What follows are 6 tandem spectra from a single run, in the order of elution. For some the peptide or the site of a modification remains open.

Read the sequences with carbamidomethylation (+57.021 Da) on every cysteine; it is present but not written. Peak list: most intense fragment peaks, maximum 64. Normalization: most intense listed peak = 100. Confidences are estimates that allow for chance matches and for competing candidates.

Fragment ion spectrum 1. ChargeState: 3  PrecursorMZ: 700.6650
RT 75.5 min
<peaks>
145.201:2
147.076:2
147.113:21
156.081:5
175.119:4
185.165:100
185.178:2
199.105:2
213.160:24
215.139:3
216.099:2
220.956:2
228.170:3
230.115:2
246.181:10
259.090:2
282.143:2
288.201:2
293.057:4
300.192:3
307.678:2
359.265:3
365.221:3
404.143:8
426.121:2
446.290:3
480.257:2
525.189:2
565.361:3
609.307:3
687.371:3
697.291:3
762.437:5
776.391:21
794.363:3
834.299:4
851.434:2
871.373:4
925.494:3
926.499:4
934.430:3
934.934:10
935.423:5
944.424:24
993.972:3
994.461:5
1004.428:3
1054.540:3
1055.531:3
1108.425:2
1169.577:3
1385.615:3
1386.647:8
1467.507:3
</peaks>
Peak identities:
ion	m/z
y1+ +K	147.113
y2+ +V	246.181
y3+ +L	359.265
y4+ +S	446.290
y7+ +STQ	762.437
y8+ +Y	925.494
y9+ +E	1054.540
y10+ +D	1169.577
y17++	944.424
y18++ +V	993.972
b2+ +IV	213.160
b3+ +S	300.192
b8+	794.363
b16++	871.373
y2-H2O+	228.170
y4-NH3++	215.139
y17-H2O++	935.423
a2+	185.165
int QS	216.099
int TQ	230.115
int SSND[Cation:Na]	426.121
Sequences that fit:
1. IVSSNDVGHDEYSTQSLVK, carrying a sodium ion in place of a proton (+21.982 Da) at an undetermined site, 90%

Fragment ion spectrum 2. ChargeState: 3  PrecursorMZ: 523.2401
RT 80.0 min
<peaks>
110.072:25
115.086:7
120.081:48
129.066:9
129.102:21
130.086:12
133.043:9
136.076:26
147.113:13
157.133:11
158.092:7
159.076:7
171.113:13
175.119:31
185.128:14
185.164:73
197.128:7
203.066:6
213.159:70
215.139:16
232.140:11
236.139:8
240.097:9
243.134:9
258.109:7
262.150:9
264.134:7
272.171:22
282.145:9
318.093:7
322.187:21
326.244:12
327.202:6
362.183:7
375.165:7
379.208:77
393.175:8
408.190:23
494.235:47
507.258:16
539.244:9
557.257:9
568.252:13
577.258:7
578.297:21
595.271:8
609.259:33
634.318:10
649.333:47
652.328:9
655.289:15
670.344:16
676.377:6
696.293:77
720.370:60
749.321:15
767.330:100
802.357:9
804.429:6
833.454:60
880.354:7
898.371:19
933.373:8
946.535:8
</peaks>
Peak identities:
ion	m/z
y1+ +R	175.119
y2+ +G	232.140
y3+ +F	379.208
y4+ +D	494.235
y5+ +D	609.259
y6+ +S	696.293
y7+ +A	767.330
y8+ +M	898.371
b4+	557.257
b5+ +L	670.344
y1-NH3+	158.092
y3-NH3+	362.183
y7-H2O+	749.321
y7-H2O++	375.165
y8-H2O+	880.354
b2-H2O+	282.145
b4-H2O+	539.244
b5-H2O+	652.328
int AS	159.076
int SD	203.066
int EQ-H2O	240.097
int EQ	258.109
int SDD	318.093
immonium F	120.081
Sequences that fit:
1. [Acetyl]-EKEQLMASDDFGR, 75%
2. EK[Acetyl]EQLMASDDFGR, 10%
3. something else, 15%
The site of the modification is ambiguous.

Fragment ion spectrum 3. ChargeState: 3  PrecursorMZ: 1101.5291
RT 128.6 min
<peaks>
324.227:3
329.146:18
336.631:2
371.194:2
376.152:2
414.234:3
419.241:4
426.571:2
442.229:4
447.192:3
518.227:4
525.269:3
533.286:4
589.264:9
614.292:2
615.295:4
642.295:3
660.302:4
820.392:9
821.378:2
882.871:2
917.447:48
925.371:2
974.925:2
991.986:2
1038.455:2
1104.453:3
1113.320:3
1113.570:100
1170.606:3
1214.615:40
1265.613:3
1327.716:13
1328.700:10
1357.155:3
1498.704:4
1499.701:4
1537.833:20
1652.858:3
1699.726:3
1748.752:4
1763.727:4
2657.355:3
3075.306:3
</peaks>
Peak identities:
ion	m/z
y3+ +PFR	419.241
y4+ +N	533.286
y7+ +ASE	820.392
y8+ +P	917.447
y10+ +PV	1113.570
y11+ +T	1214.615
y14+ +PLL	1537.833
y15+ +D	1652.858
b4+	329.146
b5+ +L	442.229
b6+ +M[Oxidation]	589.264
b7+ +A	660.302
b16+	1763.727
b6-CH4SO+	525.269
b7-H2O+	642.295
b16-CH4SO+	1699.726
a5+	414.234
int PLL	324.227
int AADL	371.194
int DLM[Oxidation]	376.152
int ADLM[Oxidation]	447.192
Sequences that fit:
1. AAADLM[Oxidation]AYCEAHAKEDPLLTPVPASENPFR via the M+2 peak, 90%
Formula: C144H222N38O47S2 | Residues the ladder does not order: A1-D4, Y8-E15, P17-L19, P21-V22, A24-E26, P28-R30

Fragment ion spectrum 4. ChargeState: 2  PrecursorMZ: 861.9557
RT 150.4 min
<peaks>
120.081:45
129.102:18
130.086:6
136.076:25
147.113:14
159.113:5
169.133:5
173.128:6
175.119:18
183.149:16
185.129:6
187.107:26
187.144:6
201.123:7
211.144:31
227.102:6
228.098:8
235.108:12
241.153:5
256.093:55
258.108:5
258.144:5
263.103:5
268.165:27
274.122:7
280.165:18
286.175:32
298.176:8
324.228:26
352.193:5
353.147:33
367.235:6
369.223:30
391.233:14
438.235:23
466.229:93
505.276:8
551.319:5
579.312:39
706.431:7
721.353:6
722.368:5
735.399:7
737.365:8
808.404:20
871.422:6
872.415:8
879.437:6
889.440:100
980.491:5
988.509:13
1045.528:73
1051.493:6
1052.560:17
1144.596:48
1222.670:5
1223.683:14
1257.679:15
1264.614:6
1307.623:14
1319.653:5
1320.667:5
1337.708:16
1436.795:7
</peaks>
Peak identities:
ion	m/z
y1+ +K	147.113
y3+ +PF	391.233
y4+ +N	505.276
y6+ +SE	721.353
y8+ +PA	889.440
y9+ +V	988.509
y10+ +G	1045.528
y11+ +V	1144.596
y12+ +L	1257.679
b2+ +[Delta:H(2)C(2)]-ND	256.093
b3+ +P	353.147
b4+ +L	466.229
b5+ +L	579.312
b7+ +VG	735.399
y1-H2O+	129.102
y1-NH3+	130.086
y8-H2O+	871.422
y8-NH3+	872.415
a2+	228.098
a4+	438.235
a5+	551.319
int PL-CO	183.149
int PL	211.144
int VPA	268.165
int PLL	324.228
immonium F	120.081
Sequences that fit:
1. [Delta:H(2)C(2)]-NDPLLVGVPASENPFK, 90%
Residues the ladder does not order: N1-D2, P9-A10, S11-E12, P14-F15

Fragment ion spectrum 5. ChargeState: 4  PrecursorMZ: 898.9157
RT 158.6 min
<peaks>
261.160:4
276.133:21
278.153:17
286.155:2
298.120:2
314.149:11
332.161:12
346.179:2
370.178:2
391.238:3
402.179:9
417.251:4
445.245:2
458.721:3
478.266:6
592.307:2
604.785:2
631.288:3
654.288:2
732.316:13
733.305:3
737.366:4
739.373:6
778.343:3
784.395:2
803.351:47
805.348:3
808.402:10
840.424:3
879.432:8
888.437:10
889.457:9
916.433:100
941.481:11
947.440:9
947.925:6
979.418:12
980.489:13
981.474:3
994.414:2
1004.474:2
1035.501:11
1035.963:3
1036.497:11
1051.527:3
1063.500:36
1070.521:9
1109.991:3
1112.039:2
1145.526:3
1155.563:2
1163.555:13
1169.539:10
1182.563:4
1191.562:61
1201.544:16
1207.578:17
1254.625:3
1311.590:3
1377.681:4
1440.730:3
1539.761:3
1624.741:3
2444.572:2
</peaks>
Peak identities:
ion	m/z
y2+ +MK	278.153
y3+ +I	391.238
y4+ +S	478.266
y5+ +N	592.307
y6+ +F	739.373
y7+ +T	840.424
y8+ +T	941.481
y9+ +E	1070.521
y10+ +H	1207.578
y12+ +GI	1377.681
y14+ +SC	1624.741
y17++ +GM[Oxidation]E	979.418
y18++ +L	1035.963
y21++ +PSF	1201.544
b5+	732.316
b6+ +A	803.351
b6++	402.179
b7+ +L	916.433
b7++	458.721
b8+ +F	1063.500
b9+ +Q	1191.562
y21-CH4SO++	1169.539
a7+	888.437
a8+	1035.501
int LF	261.160
int FQ	276.133
int PSF-H2O	314.149
int PSF	332.161
int PSFL	445.245
a8+ 13C	1036.497
Sequences that fit:
1. [Acetyl]-FRCPEALFQPSFLGM[Oxidation]ESCGIHETTFNSIMK, 90%
Formula: C158H238N40O48S4 | Residues the ladder does not order: F1-E5, P10-F12, G14-E16, S17-C18, G19-I20, M29-K30

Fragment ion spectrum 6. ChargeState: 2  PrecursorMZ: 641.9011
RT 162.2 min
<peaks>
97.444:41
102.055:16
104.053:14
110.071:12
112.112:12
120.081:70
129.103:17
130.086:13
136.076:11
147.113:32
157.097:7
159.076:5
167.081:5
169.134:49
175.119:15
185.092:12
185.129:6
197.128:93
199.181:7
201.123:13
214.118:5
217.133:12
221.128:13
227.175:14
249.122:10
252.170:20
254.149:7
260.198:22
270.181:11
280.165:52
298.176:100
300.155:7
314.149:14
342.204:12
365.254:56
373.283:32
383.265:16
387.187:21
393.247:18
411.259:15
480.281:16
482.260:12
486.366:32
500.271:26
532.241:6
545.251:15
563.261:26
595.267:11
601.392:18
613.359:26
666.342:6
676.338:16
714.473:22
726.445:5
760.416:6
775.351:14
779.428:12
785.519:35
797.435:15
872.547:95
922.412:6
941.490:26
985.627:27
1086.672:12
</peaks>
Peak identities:
ion	m/z
y1+ +K	147.113
y2+ +I	260.198
y3+ +L	373.283
y4+ +I	486.366
y5+ +D	601.392
y6+ +L	714.473
y7+ +A	785.519
y8+ +S	872.547
y9+ +L	985.627
y10+ +T	1086.672
b2+ +[Delta:H(2)C(2)]-LG	197.128
b3+ +T	298.176
b4+ +L	411.259
b8+	797.435
y1-H2O+	129.103
y1-NH3+	130.086
b3-H2O+	280.165
b4-H2O+	393.247
b5-H2O+	480.281
b8-H2O+	779.428
a1+	112.112
a2+	169.134
a3+	270.181
a4+	383.265
int GT	159.076
int AL	185.129
int IL-CO	199.181
int LS	201.123
int IL	227.175
int ALD	300.155
int LDI	342.204
int SALD	387.187
Sequences that fit:
1. [Delta:H(2)C(2)]-LGTLSALDILIK, 90%
Residues the ladder does not order: L1-G2

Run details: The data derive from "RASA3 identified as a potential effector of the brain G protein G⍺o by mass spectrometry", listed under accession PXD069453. This sample is of Mus musculus origin. Sample details: material: whole brain lysate immunoprecipitate; treatment: anti-Gαo IP, GDP; dose: 100 µM nucleotide; extract: gel plug in-gel tryptic digest. Proteolytic enzyme: trypsin. Spectra were acquired by HCD fragmentation; the instrument was Q Exactive Plus.